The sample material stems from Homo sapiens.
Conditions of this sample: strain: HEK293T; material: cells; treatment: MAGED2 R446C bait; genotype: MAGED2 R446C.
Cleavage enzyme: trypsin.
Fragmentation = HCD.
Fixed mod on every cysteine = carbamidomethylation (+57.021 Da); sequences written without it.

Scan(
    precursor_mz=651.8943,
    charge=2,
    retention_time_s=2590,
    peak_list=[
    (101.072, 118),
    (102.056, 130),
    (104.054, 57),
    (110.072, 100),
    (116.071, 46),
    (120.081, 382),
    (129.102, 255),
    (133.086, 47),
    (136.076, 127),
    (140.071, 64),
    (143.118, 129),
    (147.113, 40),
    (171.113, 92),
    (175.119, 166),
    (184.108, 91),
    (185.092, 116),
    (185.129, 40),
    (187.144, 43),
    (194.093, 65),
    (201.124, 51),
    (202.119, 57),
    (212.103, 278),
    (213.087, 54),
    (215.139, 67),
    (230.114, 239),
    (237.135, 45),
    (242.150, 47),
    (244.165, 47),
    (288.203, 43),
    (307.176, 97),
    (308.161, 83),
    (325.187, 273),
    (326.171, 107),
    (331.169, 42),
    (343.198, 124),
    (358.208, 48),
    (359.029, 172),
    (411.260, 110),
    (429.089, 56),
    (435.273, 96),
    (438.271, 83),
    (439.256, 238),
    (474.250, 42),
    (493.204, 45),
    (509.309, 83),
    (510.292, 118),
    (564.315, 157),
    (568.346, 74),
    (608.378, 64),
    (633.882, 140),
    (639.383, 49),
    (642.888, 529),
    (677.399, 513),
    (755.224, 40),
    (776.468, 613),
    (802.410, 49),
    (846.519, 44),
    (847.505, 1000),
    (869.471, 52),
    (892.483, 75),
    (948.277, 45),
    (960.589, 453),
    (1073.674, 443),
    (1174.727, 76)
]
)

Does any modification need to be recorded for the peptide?
Yes, list deamidation on Q8.

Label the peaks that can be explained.
175.119 y1 +R, 288.203 y2 +L, 435.273 y3 +F, 564.315 y4 +Q[Deamidated], 677.399 y5 +L, 776.468 y6 +V, 847.505 y7 +A, 960.589 y8 +L, 1073.674 y9 +L, 1174.727 y10 +T, 230.114 b2 +QT, 343.198 b3 +L, 212.103 b2-H2O, 213.087 b2-NH3, 325.187 b3-H2O, 326.171 b3-NH3, 438.271 b4-H2O, 439.256 b4-NH3, 509.309 b5-H2O, 510.292 b5-NH3, 608.378 b6-H2O, 101.072 a1, 202.119 a2, 642.888 parent-H2O(2+), 143.118 AV-CO internal, 171.113 AV internal, 185.129 LA internal, 187.144 TL-CO internal, 215.139 TL internal, 120.081 imm F

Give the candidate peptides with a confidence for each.
QTLLAVLQ[Deamidated]FLR (confidence 99%)

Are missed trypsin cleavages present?
No missed sites.

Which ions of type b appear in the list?
b2 and b3.

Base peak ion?
Peak m/z 847.505 -> y7: the last 7 residues (AVLQFLR), charge 1+.